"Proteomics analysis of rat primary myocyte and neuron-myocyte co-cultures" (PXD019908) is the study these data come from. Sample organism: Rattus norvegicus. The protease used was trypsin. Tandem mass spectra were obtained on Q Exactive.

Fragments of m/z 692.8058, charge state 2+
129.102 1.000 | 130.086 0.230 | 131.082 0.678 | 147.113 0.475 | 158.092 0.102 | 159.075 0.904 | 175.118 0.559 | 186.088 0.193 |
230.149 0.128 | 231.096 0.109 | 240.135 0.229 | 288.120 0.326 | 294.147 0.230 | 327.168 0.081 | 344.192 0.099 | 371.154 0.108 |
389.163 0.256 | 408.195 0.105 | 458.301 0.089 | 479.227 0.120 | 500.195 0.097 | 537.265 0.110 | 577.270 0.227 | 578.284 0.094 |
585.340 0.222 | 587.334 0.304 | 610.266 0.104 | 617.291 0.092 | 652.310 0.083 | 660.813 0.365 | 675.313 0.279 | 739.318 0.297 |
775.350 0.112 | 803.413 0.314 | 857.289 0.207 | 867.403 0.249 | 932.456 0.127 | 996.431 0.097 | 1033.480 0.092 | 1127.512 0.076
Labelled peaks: 129.10 [y1-H2O]; 130.09 [y1-NH3]; 131.08 [a2]; 147.11 [y1]; 158.09 [internal-AN-CO]; 159.08 [b2]; 186.09 [internal-AN]; 230.15 [y2-CH4SO]; 231.10 [internal-ET]; 288.12 [b3]; 294.15 [y2]; 344.19 [y3-CH4SO]; 371.15 [b4-H2O]; 389.16 [b4]; 408.20 [y3]; 479.23 [y4]; 500.20 [b5-H2O]; 610.27 [y5]; 675.31 [y6-CH4SO]; 739.32 [y6]; 775.35 [b7]; 867.40 [y7]; 996.43 [y8]
Candidate sequences: {"SAETEKEMANM[+15.9949]K": "very strong, 99%"}
Mods: oxidation on M11
Theoretical neutral mass: 1383.6010 Da
Precursor mass error: -2.9 ppm
Matched intensity: 66%
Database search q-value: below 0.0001
Order taken from the database: S1-A2